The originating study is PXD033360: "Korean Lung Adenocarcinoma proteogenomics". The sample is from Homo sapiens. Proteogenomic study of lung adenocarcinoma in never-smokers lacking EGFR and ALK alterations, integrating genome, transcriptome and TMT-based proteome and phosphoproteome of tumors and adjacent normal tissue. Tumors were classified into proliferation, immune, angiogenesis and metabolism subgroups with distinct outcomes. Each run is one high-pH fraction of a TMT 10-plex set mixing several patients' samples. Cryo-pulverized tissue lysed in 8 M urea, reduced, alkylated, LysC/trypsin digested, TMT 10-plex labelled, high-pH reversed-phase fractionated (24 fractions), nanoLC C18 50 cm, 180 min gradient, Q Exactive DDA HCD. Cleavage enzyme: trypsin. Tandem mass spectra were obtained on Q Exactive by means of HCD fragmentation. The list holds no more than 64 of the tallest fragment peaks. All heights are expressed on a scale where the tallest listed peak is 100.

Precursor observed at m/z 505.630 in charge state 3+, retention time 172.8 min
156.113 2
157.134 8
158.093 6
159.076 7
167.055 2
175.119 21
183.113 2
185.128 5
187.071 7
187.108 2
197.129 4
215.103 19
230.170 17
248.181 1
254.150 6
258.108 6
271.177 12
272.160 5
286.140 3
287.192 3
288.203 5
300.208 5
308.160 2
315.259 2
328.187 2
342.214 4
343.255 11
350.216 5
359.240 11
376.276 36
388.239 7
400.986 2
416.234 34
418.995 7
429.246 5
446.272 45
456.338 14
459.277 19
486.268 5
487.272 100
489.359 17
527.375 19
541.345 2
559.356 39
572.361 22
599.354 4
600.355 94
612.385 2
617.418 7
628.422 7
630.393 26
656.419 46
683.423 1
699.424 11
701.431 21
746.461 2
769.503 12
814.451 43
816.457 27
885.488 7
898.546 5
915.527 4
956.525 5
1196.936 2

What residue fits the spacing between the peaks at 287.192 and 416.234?
Gap: 129.042 | Match: glutamate (E) | Residue mass: 129.043

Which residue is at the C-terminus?
R, that is, arginine.

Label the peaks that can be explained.
175.119 = y1, 288.203 = y2, 359.240 = y3, 446.272 = y4, 559.356 = y5, 630.393 = y6, 701.431 = y7, 816.457 = y8, 915.527 = y9, 287.192 = b1, 416.234 = b2, 487.272 = b3, 600.355 = b4, 699.424 = b5, 814.451 = b6, 885.488 = b7, 956.525 = b8, 158.093 = y1-NH3, 271.177 = y2-NH3, 342.214 = y3-NH3, 429.246 = y4-NH3, 541.345 = y5-H2O, 612.385 = y6-H2O, 683.423 = y7-H2O, 388.239 = a2, 459.277 = a3, 572.361 = a4, 157.134 = int AI-CO, 159.076 = int SA, 185.128 = int AI, 187.071 = int DA, 187.108 = int VD-CO, 215.103 = int VD, 254.150 = int ALS-H2O, 258.108 = int DAA, 272.160 = int ALS, 286.140 = int VDA, 328.187 = int IVD, 230.170 = cleaved tag

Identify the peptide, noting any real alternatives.
(tmt)-GEAIVDAALSALR (very high)

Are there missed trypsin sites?
It has none.

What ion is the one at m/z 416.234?
Ion b2 is the peak at m/z 416.234: the first 2 residues (GE), charge 1+.

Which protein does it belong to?
Protein disulfide-isomerase A6 (PDIA6, Q15084), residues 120 to 132.